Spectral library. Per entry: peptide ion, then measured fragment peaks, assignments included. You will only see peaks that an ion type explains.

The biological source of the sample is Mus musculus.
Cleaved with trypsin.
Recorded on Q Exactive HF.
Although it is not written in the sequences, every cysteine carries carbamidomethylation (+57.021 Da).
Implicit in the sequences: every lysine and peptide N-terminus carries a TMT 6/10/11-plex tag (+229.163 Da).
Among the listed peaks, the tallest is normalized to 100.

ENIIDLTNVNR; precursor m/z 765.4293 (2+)
158.093(9) = y1-NH3
175.119(36) = y1
200.139(7) = int NI-CO
201.124(3) = int ID-CO
216.098(3) = int TN
228.134(4) = int NI
229.118(6) = int ID
230.170(100) = tag ion
272.135(15) = y2-NH3
331.218(19) = a1
359.213(25) = b1
388.230(3) = y3
445.261(12) = a2
473.256(33) = b2
485.246(7) = y4-NH3
502.273(4) = y4
558.345(27) = a3
586.340(30) = b3
603.320(3) = y5
698.394(3) = y6-H2O
699.423(14) = b4
716.405(53) = y6
797.424(3) = b5-NH3
814.408(4) = y7-NH3
814.451(59) = b5
831.432(11) = y7
927.535(10) = b6
944.515(10) = y8
1010.571(3) = b7-H2O
1057.603(3) = y9
1142.621(4) = b8
1154.618(3) = y10-NH3
1171.643(12) = y10
Probability correct: 99%

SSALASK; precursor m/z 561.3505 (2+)
230.170(100) = tag ion
272.161(3) = int SAL
289.207(12) = a1
317.202(17) = b1
359.249(2) = y1-NH3
376.240(11) = a2
376.276(23) = y1
386.224(5) = b2-H2O
404.234(28) = b2
447.277(15) = a3
457.262(4) = b3-H2O
463.308(29) = y2
475.272(44) = b3
534.345(31) = y3
552.345(1) = p-H2O^2
588.356(41) = b4
631.398(4) = a5
647.430(14) = y4
659.393(26) = b5
718.430(2) = a6
718.467(7) = y5
746.425(9) = b6
805.498(10) = y6
Probability correct: 99%

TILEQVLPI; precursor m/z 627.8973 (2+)
229.155(97) = y2
230.170(100) = tag ion
444.301(34) = b2
557.386(74) = b3
686.430(40) = b4
814.486(87) = b5
Probability correct: 98%